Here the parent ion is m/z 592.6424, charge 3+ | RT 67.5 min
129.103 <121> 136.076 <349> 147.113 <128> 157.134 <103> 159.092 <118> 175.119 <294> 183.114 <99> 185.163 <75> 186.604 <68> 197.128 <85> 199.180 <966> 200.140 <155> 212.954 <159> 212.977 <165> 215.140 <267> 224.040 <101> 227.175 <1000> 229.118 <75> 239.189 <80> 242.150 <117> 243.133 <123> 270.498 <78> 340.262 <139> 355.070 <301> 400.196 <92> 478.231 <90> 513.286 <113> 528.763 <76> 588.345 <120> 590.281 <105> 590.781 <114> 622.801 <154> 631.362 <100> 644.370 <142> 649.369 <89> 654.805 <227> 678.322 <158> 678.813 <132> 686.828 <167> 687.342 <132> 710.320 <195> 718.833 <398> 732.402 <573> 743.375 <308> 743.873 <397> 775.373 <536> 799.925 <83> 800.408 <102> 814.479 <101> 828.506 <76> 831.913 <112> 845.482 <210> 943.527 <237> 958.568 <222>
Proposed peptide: LLIQEAVWDETM[Oxidation]RR, 90%
Mods: oxidation on M12
Monoisotopic mass: 1774.9036 Da
From protein: Aldehyde dehydrogenase family 16 member A1 (ALDH16A1, A6QR56)
Taxon: Bos taurus
Order not fixed by the main ion series: A6-R13
Explained peaks: 159.092 [W immonium] | 175.119 [y1] | 199.180 [a2] | 227.175 [b2] | 340.262 [b3] | 590.281 [y9++] | 590.781 [y9++ iso1] | 622.801 [y10-CH4SO++] | 654.805 [y10++] | 710.320 [y11-NH3++] | 718.833 [y11++] | 743.375 [y12-CH4SO++] | 743.873 [y12-CH4SO++ iso1] | 775.373 [y12++] | 831.913 [y13++]

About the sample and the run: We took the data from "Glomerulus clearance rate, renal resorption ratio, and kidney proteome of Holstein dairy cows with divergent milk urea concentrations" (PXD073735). The origin of the sample is Bos taurus. Recorded for this sample: strain: German Holstein; material: kidney cortex and medulla; medium: total mixed ration, 15% crude protein. Protease used: trypsin. The data come from Q Exactive HF.